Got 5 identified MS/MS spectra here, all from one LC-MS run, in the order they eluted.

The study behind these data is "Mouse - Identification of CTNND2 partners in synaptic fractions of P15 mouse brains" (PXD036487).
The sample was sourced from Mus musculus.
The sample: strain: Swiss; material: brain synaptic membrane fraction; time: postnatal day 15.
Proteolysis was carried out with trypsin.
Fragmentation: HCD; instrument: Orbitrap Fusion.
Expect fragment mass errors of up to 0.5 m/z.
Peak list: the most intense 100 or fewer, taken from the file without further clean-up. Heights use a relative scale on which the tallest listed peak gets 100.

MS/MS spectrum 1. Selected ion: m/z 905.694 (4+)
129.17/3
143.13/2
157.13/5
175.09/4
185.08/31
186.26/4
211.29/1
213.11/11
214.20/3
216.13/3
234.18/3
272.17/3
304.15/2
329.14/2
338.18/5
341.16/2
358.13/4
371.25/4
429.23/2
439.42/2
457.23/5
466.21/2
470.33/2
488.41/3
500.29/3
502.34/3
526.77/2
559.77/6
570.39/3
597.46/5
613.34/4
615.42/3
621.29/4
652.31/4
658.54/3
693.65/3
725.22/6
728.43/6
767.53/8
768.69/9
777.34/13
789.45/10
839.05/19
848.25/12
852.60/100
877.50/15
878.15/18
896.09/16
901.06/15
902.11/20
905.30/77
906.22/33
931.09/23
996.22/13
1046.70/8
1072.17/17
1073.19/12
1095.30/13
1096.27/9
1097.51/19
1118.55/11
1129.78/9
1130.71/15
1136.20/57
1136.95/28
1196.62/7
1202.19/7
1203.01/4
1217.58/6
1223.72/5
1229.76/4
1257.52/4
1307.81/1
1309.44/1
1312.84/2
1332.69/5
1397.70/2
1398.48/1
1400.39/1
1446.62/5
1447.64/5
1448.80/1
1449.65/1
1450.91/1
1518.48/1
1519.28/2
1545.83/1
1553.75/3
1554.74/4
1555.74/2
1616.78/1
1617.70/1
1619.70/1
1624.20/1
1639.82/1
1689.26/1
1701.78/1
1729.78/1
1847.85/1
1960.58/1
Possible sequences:
  VIPDSDAHRAGLQEGDQVLAVNDVDFQDIEHSK with an M+2 precursor, probability 95%
Source protein: PDZ domain-containing protein 11 (Pdzd11, Q9CZG9)
Peak assignments: y2 = 234.18; y3 = 371.25; y4 = 500.29; y5 = 613.34; y6 = 728.43; y8²⁺ = 502.34; y9 = 1118.55; y9²⁺ = 559.77; y10 = 1217.58; y11 = 1332.69; y12 = 1446.62; y14 = 1616.78; y20²⁺ = 1129.78; y23³⁺ = 852.60; y28²⁺ = 1553.75; y31³⁺ = 1136.20; b2 = 213.11; y1-H2O = 129.17; y2-H2O = 216.13; a2 = 185.08; precursor-H2O⁴⁺ = 901.06; y12 iso1 = 1447.64

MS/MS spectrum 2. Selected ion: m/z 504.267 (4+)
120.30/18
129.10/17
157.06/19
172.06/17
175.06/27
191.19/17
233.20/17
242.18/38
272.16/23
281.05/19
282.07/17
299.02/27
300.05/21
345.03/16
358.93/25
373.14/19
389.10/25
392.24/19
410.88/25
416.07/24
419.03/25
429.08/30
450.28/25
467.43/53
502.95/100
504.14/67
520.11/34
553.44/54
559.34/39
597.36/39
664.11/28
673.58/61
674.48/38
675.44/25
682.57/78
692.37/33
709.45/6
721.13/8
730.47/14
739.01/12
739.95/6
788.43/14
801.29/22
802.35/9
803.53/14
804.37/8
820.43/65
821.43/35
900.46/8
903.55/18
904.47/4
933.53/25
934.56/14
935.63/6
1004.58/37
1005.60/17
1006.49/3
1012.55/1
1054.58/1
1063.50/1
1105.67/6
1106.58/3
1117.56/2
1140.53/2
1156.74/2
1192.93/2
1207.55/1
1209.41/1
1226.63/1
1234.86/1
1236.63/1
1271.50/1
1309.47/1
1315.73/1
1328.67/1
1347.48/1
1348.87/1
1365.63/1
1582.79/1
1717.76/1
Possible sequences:
  QLEPEFYTALFQEVGLK with an M+2 precursor, probability 98%
Source protein: Ral GTPase-activating protein subunit beta (Ralgapb, Q8BQZ4)
Peak assignments: y6 = 673.58; y7 = 820.43; y7²⁺ = 410.88; y8²⁺ = 467.43; y9 = 1004.58; y10 = 1105.67; y10²⁺ = 553.44; b2 = 242.18; y1-H2O = 129.10; y7-NH3 = 803.53; b4-H2O = 450.28; y8 or b16²⁺ = 933.53; y7-NH3 iso1 = 804.37; y9 iso1 = 1005.60; y10 iso1 = 1106.58

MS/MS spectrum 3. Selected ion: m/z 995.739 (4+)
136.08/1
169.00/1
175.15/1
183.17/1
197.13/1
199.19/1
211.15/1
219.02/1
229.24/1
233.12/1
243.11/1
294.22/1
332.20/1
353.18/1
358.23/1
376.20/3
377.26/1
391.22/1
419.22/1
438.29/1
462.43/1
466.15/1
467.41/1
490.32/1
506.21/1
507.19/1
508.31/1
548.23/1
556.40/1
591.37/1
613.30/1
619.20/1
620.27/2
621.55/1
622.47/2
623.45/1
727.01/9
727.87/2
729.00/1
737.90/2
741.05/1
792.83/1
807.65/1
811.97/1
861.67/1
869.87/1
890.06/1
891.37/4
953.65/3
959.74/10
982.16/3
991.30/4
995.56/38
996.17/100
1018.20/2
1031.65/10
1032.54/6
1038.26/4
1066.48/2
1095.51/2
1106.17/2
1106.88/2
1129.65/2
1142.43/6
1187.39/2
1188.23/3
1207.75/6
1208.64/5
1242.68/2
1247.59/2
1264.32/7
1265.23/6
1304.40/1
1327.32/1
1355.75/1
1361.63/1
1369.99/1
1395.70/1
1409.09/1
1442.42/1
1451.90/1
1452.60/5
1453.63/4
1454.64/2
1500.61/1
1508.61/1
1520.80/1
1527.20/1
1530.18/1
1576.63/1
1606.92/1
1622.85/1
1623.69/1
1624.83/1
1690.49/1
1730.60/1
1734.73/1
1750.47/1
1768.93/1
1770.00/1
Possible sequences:
  AFLSHGGLNSIFETMYHGVPVVGIPLFGDHYDTMTR with an M+1 precursor, probability 99%
Source protein: 2-hydroxyacylsphingosine 1-beta-galactosyltransferase (Ugt8, Q64676)
Peak assignments: y1 = 175.15; y4 = 508.31; y7²⁺ = 462.43; y8 = 1038.26; y9 = 1095.51; y9²⁺ = 548.23; y10 = 1242.68; y12 = 1452.60; y12²⁺ = 727.01; y14 = 1622.85; y14²⁺ = 811.97; y15²⁺ = 861.67; y17²⁺ = 959.74; y20²⁺ = 1106.17; y28³⁺ = 1066.48; b2 = 219.02; b3 = 332.20; b4 = 419.22; b5 = 556.40; b6 = 613.30; b16 = 1768.93; b17²⁺ = 953.65; b18²⁺ = 982.16; b19²⁺ = 1031.65; b21²⁺ = 1129.65; b23²⁺ = 1207.75; b24²⁺ = 1264.32; y4-H2O = 490.32; a4 = 391.22; precursor-H2O⁴⁺ = 991.30; imm. Y = 136.08; y12 iso1 = 1453.63; y14 iso1 = 1623.69; b16 iso1 = 1770.00

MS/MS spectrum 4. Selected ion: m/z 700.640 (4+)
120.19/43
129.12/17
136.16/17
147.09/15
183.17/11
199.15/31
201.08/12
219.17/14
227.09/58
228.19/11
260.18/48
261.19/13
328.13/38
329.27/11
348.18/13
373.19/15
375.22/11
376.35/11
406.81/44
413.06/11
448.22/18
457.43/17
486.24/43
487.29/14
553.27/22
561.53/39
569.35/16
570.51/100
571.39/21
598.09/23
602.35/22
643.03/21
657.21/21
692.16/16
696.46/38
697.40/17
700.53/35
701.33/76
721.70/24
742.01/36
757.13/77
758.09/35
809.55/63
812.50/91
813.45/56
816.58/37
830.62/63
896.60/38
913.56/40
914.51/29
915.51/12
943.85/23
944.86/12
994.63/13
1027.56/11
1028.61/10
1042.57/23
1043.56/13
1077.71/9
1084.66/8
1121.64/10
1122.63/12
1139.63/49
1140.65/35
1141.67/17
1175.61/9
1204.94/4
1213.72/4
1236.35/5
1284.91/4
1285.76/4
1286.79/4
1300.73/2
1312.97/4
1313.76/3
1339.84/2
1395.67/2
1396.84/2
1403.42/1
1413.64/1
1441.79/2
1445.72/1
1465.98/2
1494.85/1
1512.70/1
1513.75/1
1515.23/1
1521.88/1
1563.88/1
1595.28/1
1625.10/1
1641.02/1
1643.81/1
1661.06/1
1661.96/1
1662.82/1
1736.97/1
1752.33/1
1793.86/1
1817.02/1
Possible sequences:
  DTRIPLLKEVFEAFPETPINIDIK with an M+1 precursor, probability 99%
Source protein: Lysophospholipase D GDPD1 (Gdpd1, Q9CRY7)
Peak assignments: y1 = 147.09; y2 = 260.18; y3 = 375.22; y5 = 602.35; y7 = 812.50; y7²⁺ = 406.81; y8 = 913.56; y8²⁺ = 457.43; y9 = 1042.57; y10 = 1139.63; y10²⁺ = 570.51; y11 = 1286.79; y21²⁺ = 1213.72; b3 = 373.19; b4 = 486.24; b6 = 696.46; b11 = 1312.97; b12 = 1441.79; b12²⁺ = 721.70; b13²⁺ = 757.13; b14²⁺ = 830.62; b16²⁺ = 943.85; y1-H2O = 129.12; y10-H2O = 1121.64; y10-NH3 = 1122.63; y21-H2O²⁺ = 1204.94; b2-H2O = 199.15; a11 = 1284.91; b11²⁺ or b17-H2O³⁺ = 657.21; b7 or y21³⁺ = 809.55; imm. F = 120.19; b4 iso1 = 487.29; y7 iso1 = 813.45; y8 iso1 = 914.51; y9 iso1 = 1043.56; y10 iso1 = 1140.65

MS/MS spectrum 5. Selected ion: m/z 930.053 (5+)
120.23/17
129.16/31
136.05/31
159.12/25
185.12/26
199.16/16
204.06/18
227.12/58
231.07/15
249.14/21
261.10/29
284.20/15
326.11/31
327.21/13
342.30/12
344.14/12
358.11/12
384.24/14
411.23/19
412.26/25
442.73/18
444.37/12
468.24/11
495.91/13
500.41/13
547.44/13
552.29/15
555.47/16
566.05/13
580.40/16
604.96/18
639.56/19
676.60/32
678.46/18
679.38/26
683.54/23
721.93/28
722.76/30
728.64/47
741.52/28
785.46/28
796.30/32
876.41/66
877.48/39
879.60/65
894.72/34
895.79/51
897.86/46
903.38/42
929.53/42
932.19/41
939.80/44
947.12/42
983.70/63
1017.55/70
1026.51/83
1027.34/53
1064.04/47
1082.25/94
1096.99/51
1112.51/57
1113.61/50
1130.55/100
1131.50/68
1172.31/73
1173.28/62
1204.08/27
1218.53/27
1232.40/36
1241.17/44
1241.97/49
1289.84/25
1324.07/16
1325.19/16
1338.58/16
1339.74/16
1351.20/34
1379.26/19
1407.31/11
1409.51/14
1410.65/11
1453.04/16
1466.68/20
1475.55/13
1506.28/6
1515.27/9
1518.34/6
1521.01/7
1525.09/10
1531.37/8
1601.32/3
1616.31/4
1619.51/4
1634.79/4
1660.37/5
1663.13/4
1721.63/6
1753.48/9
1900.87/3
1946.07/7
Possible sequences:
  EFGWRDPELPEVIQMLQHQFPSVQSNAAAYLQHLCFGDNK with an M+3 precursor, probability 90%
Source protein: Catenin delta-2 (Ctnnd2, O35927)
Peak assignments: y2 = 261.10; y5 = 580.40; y6²⁺ = 342.30; y7 = 796.30; y16²⁺ = 876.41; y20²⁺ = 1082.25; y20³⁺ = 721.93; y25³⁺ = 939.80; y31³⁺ = 1172.31; b8 = 1017.55; b9 = 1130.55; b9²⁺ = 566.05; b12²⁺ = 728.64; b20²⁺ = 1241.17; b21²⁺ = 1289.84; y1-H2O = 129.16; y3-H2O = 358.11; b9-H2O = 1112.51; b11-H2O = 1338.58; b11-NH3 = 1339.74; a2 = 249.14; imm. F = 120.23; imm. Y = 136.05; imm. W = 159.12; b9-H2O iso1 = 1113.61; b9 iso1 = 1131.50